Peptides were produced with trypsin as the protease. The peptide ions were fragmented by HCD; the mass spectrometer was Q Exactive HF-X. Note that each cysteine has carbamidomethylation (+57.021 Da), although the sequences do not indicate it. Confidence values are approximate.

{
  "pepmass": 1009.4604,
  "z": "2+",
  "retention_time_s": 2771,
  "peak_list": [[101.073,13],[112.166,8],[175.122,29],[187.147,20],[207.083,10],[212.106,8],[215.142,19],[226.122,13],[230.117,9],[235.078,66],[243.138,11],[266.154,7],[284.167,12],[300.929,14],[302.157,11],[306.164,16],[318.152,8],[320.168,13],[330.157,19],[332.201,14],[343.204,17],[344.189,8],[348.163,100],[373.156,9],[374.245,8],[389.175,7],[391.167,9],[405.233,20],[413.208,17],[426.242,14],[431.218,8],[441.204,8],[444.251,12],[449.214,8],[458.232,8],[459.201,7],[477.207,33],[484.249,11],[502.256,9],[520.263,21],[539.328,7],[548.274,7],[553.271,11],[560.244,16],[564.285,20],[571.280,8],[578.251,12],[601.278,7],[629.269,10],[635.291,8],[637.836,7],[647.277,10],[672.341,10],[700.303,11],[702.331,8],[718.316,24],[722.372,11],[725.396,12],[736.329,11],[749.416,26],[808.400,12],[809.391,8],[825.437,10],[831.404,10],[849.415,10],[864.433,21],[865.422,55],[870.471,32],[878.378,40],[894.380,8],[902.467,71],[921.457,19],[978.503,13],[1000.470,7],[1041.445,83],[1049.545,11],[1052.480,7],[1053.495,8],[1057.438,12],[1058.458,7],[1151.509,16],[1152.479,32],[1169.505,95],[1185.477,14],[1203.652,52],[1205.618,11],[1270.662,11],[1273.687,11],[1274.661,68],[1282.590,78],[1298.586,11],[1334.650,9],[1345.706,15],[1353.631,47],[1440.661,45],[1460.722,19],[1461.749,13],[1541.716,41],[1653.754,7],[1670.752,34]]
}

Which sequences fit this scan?
M[Oxidation]SIETSAIQYENDDVMR [99%]

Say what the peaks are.
175.122	y1 +R
306.164	y2 +M
405.233	y3 +V
520.263	y4 +D
635.291	y5 +D
878.378	y7 +EN
1041.445	y8 +Y
1169.505	y9 +Q
1282.590	y10 +I
1353.631	y11 +A
1440.661	y12 +S
1541.716	y13 +T
1670.752	y14 +E
235.078	b2 +M[Oxidation]S
348.163	b3 +I
477.207	b4 +E
578.251	b5 +T
736.329	b7 +SA
849.415	b8 +I
502.256	y4-18
1152.479	y9-17
284.167	b3-64
413.208	b4-64
459.201	b4-18
560.244	b5-18
647.277	b6-18
718.316	b7-18
831.404	b8-18
207.083	a2
320.168	a3
449.214	a4
215.142	int(IE-28)
243.138	int(IE)
344.189	int(IET)
389.175	int(ETSA)
431.218	int(SIET)
101.073	immonium Q

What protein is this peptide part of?
Formate acetyltransferase (pflB, A0A2X0QM41, Brochothrix thermosphacta), residues 392 to 408; the same sequence is also encoded elsewhere (other genes: 1).

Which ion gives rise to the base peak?
Ion: b3. m/z: 348.163. Corresponds to the first 3 residues (MSI), charge 1+.